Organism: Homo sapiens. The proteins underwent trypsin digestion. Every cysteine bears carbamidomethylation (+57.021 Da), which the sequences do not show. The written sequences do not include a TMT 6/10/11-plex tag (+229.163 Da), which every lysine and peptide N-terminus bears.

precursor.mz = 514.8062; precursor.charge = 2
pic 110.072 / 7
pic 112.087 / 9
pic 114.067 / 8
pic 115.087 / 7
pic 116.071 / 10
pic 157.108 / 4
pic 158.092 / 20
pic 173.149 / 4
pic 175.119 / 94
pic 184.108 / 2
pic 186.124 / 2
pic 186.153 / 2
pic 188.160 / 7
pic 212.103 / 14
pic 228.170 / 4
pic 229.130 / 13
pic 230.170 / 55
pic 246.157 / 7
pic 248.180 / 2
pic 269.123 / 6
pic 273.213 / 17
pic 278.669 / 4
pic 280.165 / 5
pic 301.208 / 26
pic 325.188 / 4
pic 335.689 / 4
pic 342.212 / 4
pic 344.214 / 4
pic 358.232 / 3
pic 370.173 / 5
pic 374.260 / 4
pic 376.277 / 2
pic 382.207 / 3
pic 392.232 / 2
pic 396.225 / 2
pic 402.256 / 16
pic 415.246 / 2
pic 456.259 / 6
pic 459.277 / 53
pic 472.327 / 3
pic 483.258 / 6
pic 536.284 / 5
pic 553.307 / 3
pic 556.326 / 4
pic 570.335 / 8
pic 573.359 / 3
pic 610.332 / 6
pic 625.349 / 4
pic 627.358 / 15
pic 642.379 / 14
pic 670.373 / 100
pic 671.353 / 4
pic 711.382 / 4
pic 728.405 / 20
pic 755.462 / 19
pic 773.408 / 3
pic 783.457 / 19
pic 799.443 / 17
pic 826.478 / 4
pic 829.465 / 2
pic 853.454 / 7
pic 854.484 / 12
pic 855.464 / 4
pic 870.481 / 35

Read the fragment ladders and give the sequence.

The precursor m/z of 514.8062 at charge 2+ translates to a neutral mass of 1027.598 Da.

Reading the y ions from the C-terminus, with water plus a proton (19.018) as the start:
y1 175.119: +156.101 = R
y2 246.157: +71.038 = A
y(n) 570.335: +324.178 = residues not identified by this step
y(n) 627.358: +57.023 = G
y(n) 728.405: +101.047 = T
Taking the last y ion from MH+ leaves 300.20 = A with the terminal +229.16

From the N-terminus, the b series, with one proton (1.007) as its origin:
b1 301.208: +300.201 = A with the terminal +229.16
b2 402.256: +101.048 = T
b3 459.277: +57.021 = G
b4 556.326: +97.049 = P
b5 670.373: +114.047 = N
b6 783.457: +113.084 = L/I
Mass difference, last b ion to MH+ minus H2O: 227.14 = a gap (could be A + R, or L/I + N, or Q + V, in either order)

Answer: the peptide is ATGPNLAR, with calculated mass 1027.598 Da. The masses do not tell L from I, so that choice is not read from the ladders.

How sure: 99%
What each peak is: {"y1": 175.119, "y2": 246.157, "y5": 570.335, "y6": 627.358, "y7": 728.405, "b1": 301.208, "b2": 402.256, "b3": 459.277, "b4": 556.326, "b5": 670.373, "b6": 783.457, "y1-H2O": 157.108, "y1-NH3": 158.092, "y2-NH3": 229.130, "y3-NH3": 342.212, "y4-NH3": 456.259, "y5-NH3": 553.307, "y6-NH3": 610.332, "y7-NH3": 711.382, "a1": 273.213, "a2": 374.260, "a5": 642.379, "a6": 755.462, "int. PN-CO": 184.108, "int. PN": 212.103, "int. GPN": 269.123, "int. PNL": 325.188, "int. TGPN": 370.173, "int. GPNL": 382.207, "int. PNLA": 396.225, "immonium R-NH3": 112.087, "tag ion": 230.170}